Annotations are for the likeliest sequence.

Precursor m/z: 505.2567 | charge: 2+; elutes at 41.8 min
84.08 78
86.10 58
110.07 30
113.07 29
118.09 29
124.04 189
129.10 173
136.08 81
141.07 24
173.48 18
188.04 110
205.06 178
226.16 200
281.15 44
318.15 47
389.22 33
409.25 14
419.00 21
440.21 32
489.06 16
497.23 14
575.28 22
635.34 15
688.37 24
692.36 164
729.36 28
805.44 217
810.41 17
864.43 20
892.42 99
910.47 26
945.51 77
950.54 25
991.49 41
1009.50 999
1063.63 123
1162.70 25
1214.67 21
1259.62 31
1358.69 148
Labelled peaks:
- 118.09: y1+ +V
- 281.15: y2+ +Y
- 409.25: y3+ +K
- 635.34: y5+ +EP
- 692.36: y6+ +G
- 805.44: y7+ +L
- 205.06: b2+ +GM[+15.9949]
- 318.15: b3+ +L
- 729.36: b7+
- 892.42: b8+ +Y
- 141.07: b2-CH4SO+
- 440.21: b5-CH4SO+
- 864.43: a8+
- 1009.50: prec+
- 389.22: PKY internal
- 84.08: Imm-K-NH3
- 86.10: Imm-L/I
- 136.08: Imm-Y
Likeliest peptide: GM[+15.9949]LGEPKYV
Conf.: 99%
Monoisotopic mass: 1008.4950 Da
Share of listed intensity explained: 61%
Bonds covered: 6 of 8
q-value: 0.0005
From protein: Myelin regulatory factor (MYRF, Q9Y2G1)
Protein positions: 409-417
Protein's organism: Homo sapiens
Order not shown by the fragments: G1-M2, E5-P6

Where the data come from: The material is from Homo sapiens. Experimental condition: run type: fraction series; strain: SK-N-MC expressing HLA-A*02:01; material: cells; health: Ewing sarcoma; treatment: untreated; extract: HLA class I peptides (bb7.2 immunoprecipitation); fraction: 9. Data were acquired on peptides that had not been treated with a protease. MS/MS acquired on Orbitrap Fusion.